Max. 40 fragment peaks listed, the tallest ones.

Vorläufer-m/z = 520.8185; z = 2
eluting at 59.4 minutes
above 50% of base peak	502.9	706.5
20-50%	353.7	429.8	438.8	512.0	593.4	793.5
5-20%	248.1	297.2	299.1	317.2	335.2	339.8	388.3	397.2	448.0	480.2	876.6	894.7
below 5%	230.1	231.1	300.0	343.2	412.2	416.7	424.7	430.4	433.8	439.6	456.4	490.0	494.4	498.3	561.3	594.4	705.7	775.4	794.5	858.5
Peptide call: (+229.16)-IHLISTQ
P(correct): 0.99
Molecular formula: C44[13C]4H82N11[15N]O13
Monoisotopic mass: 1039.6229 Da
Precursor mass error: -0.4 ppm
Explained intensity: 68%
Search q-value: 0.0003
Protein: Fibrinogen gamma chain (FGG, P02679)
Taxon: Homo sapiens
Termini: one end was not made by the enzyme
Explained peaks:
  706.5 b4
  438.8 b6-H2O++
  593.4 b3
  793.5 b5
  512.0 p-H2O++
  353.7 b4++
  894.7 b6
  335.2 y3
  448.0 b6++
  480.2 b2
  248.1 y2
  397.2 b5++
  876.6 b6-H2O
  317.2 y3-H2O
  775.4 b5-H2O
  230.1 y2-H2O
  794.5 b5 isotope
  561.3 y5
  343.2 b1
  594.4 b3 isotope

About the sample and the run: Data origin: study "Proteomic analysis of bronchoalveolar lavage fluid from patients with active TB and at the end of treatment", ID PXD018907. This one is from Homo sapiens. Sample conditions: material: bronchoalveolar lavage fluid supernatant; mixed groups: active TB pretreatment and end of treatment in one TMT set; extract: albumin and IgG depleted, C18 StageTip fractionated peptides; fraction: fraction 5. The protein sample was treated with trypsin for digestion. MS2 spectra: CID, acquired on Orbitrap Fusion Lumos. The fragment scans are low resolution (about ±0.5 m/z).